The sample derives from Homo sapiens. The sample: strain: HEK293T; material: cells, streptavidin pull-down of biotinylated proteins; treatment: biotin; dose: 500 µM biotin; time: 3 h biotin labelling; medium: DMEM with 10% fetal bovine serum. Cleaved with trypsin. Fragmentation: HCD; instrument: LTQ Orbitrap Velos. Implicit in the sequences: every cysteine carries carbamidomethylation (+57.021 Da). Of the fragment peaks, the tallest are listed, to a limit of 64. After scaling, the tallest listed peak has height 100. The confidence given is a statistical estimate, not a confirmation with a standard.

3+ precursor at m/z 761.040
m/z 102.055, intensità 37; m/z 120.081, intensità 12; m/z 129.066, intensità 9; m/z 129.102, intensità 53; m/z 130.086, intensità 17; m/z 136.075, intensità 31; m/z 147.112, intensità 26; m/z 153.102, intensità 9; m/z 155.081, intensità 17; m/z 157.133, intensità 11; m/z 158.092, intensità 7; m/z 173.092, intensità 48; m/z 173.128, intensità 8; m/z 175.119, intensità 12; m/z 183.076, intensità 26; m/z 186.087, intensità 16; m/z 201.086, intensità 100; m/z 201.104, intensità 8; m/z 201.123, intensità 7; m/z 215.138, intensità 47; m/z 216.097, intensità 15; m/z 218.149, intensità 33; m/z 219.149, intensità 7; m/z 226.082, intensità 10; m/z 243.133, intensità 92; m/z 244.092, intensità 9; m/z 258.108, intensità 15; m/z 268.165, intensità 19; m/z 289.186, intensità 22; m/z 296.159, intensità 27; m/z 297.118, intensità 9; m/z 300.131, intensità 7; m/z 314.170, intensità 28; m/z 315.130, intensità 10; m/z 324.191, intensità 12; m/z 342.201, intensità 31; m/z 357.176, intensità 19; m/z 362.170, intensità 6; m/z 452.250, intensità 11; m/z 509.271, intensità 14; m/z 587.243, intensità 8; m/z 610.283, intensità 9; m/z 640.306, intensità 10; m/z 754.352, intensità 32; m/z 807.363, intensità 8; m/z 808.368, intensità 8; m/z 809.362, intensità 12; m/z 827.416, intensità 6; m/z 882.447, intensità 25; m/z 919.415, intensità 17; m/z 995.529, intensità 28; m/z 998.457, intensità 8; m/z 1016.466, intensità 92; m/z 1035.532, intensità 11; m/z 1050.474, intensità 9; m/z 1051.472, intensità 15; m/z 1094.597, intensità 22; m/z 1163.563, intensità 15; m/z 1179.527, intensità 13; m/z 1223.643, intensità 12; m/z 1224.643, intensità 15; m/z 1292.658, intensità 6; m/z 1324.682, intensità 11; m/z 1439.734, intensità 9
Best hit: EALENANTNTEVLKNMGYAAK
Posterior probability: 0.99
Not ruled out: -
Modified residues: none
Intensity explained: 72%
Bond coverage: 15 of 20
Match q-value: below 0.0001
Protein match: Charged multivesicular body protein 4b (CHMP4B, Q9H444)
Position in protein: 94-114
Species: Homo sapiens
Precursor neutral mass: 2280.098 Da
Residues whose order the peaks leave open: E1-A2, E4-A6, N7-N9
Assigned peaks:
147.112  y1
218.149  y2
289.186  y3
452.250  y4
509.271  y5
640.306  y6
754.352  y7
882.447  y8
995.529  y9
1094.597  y10
1223.643  y11
1324.682  y12
827.416  y15^2
201.086  b2
314.170  b3
129.102  y1-H2O
130.086  y1-NH3
201.123  y2-NH3
183.076  b2-H2O
296.159  b3-H2O
610.283  b6-H2O
102.055  a1
173.092  a2
158.092  internal NA-CO
186.087  internal NA
215.138  internal LE-CO
216.097  internal NT
226.082  internal EN-H2O
243.133  internal LE
244.092  internal EN
297.118  internal ENA-H2O
300.131  internal NAN
315.130  internal ENA
324.191  internal EVL-H2O
342.201  internal EVL
357.176  internal LEN
136.075  immonium Y
1224.643  y11 13C